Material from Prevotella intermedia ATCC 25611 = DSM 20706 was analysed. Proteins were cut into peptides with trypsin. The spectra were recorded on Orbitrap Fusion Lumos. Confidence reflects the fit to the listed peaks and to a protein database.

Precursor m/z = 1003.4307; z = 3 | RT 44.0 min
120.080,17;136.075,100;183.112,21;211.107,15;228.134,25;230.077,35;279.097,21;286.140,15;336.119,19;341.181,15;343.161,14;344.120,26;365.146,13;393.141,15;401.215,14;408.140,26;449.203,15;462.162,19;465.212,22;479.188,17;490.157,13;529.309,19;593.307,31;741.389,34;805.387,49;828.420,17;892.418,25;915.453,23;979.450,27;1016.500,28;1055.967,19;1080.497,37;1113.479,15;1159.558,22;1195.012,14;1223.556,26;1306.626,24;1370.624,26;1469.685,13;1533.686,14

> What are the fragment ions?
465.21  y4
593.31  y5 +K
805.39  y7 +PD
892.42  y8 +S
979.45  y9 +S
1080.50  y10 +T
1223.56  y11 +E[+14.0157]
1370.62  y12 +F
1533.69  y13 +Y
1055.97  y18^2+
1113.48  y19^2+ +D
1195.01  y20^2+ +Y
228.13  b2 +IN
343.16  b3 +D
401.22  y4-CH4SO
529.31  y5-CH4SO
741.39  y7-CH4SO
828.42  y8-CH4SO
915.45  y9-CH4SO
1016.50  y10-CH4SO
1159.56  y11-CH4SO
1306.63  y12-CH4SO
1469.69  y13-CH4SO
211.11  b2-NH3
230.08  int(ND)
279.10  int(YD)
286.14  int(DGL)
336.12  int(YDG)
341.18  int(PDK)
344.12  int(NDGG)
393.14  int(DGGY)
408.14  int(YDE)
449.20  int(YDGL)
120.08  Imm-F
136.08  Imm-Y

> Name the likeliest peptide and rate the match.
* INDGGYYDGLYDEYFE[+14.0157]TSSPDKGM[+15.9949]NK (good, 90%)